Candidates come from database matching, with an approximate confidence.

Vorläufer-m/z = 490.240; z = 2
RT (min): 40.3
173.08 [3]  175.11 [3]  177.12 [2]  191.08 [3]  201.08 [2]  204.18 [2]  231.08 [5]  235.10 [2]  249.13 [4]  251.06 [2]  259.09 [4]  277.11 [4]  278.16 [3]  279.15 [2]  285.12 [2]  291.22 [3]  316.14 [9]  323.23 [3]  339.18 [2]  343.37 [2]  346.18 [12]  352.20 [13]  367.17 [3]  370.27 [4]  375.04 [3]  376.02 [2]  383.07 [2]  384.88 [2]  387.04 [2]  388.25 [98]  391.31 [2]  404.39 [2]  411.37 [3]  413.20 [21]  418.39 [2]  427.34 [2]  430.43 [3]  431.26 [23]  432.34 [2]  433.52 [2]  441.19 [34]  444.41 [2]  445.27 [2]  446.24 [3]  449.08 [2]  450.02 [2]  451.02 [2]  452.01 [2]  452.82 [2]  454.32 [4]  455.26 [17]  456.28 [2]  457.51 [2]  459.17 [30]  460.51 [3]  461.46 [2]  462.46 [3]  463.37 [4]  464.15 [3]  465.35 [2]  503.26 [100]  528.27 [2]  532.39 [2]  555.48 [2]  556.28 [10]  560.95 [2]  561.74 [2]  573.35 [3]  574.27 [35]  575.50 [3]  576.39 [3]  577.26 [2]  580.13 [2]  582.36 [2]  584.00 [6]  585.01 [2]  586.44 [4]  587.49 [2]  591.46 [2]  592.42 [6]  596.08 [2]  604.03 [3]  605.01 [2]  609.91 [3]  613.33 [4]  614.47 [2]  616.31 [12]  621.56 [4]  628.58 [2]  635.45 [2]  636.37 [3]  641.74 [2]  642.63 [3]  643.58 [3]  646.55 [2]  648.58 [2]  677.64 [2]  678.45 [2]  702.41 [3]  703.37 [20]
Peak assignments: 503.26 = y5, 388.25 = y4, 574.27 = b5-H2O, 459.17 = b4-H2O, 703.37 = y7, 352.20 = y7++, 616.31 = y6, 346.18 = b3-H2O, 370.27 = y4-H2O, 249.13 = a2, 259.09 = b2-H2O, 277.11 = b2, 291.22 = y3, 204.18 = y2
Likeliest peptide: EFSLDPSGK
Est. probability: 99%
Could also be: none found
Modifications: none
Monoisotopic mass: 978.4658 Da
Bond coverage: 6 of 8
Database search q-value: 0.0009
Residues the ladder does not order: E1-F2, G8-K9

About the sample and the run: For digestion, trypsin was used. MS2 resolution: low (0.5 m/z tolerance).